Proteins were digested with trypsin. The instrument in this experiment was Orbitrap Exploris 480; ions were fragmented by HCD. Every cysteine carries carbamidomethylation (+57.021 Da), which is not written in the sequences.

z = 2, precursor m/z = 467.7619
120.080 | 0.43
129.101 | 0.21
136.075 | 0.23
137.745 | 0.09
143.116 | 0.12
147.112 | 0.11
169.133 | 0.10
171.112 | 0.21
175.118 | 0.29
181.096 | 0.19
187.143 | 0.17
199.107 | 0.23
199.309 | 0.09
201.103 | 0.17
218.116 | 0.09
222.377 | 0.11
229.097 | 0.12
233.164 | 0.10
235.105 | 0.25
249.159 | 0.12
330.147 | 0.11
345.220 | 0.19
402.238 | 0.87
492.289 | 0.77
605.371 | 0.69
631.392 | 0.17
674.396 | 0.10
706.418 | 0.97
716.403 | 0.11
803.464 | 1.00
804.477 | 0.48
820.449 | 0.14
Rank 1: MPTLFGLR (prob. 99%)
PTMs: none
Molecular formula: C43H71N11O10S
Precursor mass error: -1.5 ppm
Backbone bonds with an ion: 6 of 7
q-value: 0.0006
Precursor neutral mass: 933.509 Da
Stretches of unproven order: G6-L7
Identified fragments: 175.118 -> y1, 345.220 -> y3, 492.289 -> y4, 605.371 -> y5, 706.418 -> y6, 803.464 -> y7, 402.238 -> y7(2+), 229.097 -> b2, 330.147 -> b3, 201.103 -> a2, 143.116 -> GL-CO internal, 171.112 -> GL internal, 181.096 -> PT-H2O internal, 199.107 -> PT internal, 120.080 -> immonium F